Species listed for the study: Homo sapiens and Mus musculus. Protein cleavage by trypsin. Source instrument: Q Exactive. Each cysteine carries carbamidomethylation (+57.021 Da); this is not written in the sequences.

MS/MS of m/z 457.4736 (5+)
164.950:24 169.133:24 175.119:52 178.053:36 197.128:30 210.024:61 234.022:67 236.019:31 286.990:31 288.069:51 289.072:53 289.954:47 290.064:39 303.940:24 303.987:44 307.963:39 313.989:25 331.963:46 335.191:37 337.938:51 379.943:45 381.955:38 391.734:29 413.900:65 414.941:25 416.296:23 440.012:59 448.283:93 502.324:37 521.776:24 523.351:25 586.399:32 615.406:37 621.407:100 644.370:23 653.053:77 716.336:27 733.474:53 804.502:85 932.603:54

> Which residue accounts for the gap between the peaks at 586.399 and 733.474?
Measured gap 147.075 versus residue mass 147.068: a match to phenylalanine (F).

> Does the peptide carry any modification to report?
The answer is no.

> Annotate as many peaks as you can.
175.119	y1 +R
416.296	y3 +LK
586.399	y5 +GI
733.474	y6 +F
804.502	y7 +A
932.603	y8 +K
523.351	y9^2 +I
621.407	y11^2 +PV
448.283	y12^3 +T
653.053	y17^3
521.776	b10^2

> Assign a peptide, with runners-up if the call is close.
IGGVTERMPTPVIKAFGILKR (confident)